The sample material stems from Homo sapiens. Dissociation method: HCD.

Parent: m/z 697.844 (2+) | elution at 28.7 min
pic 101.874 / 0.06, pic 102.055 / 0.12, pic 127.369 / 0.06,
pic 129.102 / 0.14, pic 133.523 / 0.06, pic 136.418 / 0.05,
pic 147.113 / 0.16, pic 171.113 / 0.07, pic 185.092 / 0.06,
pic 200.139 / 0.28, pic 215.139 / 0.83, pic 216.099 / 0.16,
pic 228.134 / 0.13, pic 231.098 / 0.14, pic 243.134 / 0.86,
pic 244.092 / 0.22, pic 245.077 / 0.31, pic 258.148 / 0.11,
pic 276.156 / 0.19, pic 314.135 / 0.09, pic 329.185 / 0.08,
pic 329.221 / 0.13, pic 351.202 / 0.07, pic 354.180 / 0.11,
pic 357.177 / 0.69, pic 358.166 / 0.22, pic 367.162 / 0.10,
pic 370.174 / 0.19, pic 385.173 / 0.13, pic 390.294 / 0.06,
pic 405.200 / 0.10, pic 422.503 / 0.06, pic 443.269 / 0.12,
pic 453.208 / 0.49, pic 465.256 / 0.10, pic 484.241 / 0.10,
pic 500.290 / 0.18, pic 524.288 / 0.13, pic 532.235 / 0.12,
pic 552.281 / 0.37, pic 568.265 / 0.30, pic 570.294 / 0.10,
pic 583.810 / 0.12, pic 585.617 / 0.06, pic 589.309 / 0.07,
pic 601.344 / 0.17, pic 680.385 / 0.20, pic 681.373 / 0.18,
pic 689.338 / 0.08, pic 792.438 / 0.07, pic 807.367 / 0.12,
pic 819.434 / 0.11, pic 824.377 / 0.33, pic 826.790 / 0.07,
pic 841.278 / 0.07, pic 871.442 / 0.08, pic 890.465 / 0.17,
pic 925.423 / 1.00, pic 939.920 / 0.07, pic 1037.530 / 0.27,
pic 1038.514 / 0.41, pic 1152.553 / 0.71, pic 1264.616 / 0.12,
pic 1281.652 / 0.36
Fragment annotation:
147.113 y1
276.156 y2
405.200 y3
568.265 y4
824.377 y6
925.423 y7
1038.514 y8
1152.553 y9
243.134 b2
357.177 b3
129.102 y1-H2O
258.148 y2-H2O
215.139 a2
329.185 a3
689.338 p-NH3^2+
200.139 int NL-CO
216.099 int EN-CO
228.134 int NL
244.092 int EN
102.055 imm E
Best hit: IENLTQQYEEK (99%)
Theoretical neutral mass: 1393.6725 Da; Explained intensity: 53%; Taxon: Homo sapiens; Observed mass: 1393.673 Da; Order not fixed by the main ion series: I1-E2